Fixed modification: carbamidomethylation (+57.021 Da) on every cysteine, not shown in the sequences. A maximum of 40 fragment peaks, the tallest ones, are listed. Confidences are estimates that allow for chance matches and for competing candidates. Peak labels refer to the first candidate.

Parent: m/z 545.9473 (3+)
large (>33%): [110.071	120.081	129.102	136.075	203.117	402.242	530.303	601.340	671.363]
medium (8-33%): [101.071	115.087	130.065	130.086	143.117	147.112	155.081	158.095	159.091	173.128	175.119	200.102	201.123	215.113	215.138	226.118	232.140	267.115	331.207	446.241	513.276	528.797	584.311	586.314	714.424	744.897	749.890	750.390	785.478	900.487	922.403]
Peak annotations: 232.140 -> y2+; 331.207 -> y3+; 402.242 -> y4+; 530.303 -> y5+; 601.340 -> y6+; 714.424 -> y7+; 900.487 -> y9+; 528.797 -> y10++; 586.314 -> y11++; 671.363 -> y13++; 744.897 -> y14++; 922.403 -> b8+; 215.113 -> y2-NH3+; 513.276 -> y5-NH3+; 584.311 -> y6-NH3+; 267.115 -> a2+; 200.102 -> int(AQ); 101.071 -> imm. Q; 120.081 -> imm. F
Interpretation: M(ox)FGIDRDAIAQAVRG (confidence 99%)
Chemical formula: C69H114N22O22S
Theoretical neutral mass: 1634.8199 Da
Mass error: +0.1 ppm
Bond coverage: 11 of 14
Organism: Homo sapiens
Precursor neutral mass: 1634.820 Da
Residues the ladder does not order: G3-I4, D7-A8, R14-G15

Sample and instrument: Species sampled: Homo sapiens. Sample details: strain: HUVEC (primary human umbilical vein endothelial cells); material: endothelial cells; treatment: interleukin 1-beta; extract: cytoplasmic fraction; method: Q Exactive, data-dependent acquisition, label-free. Precursors were fragmented using HCD.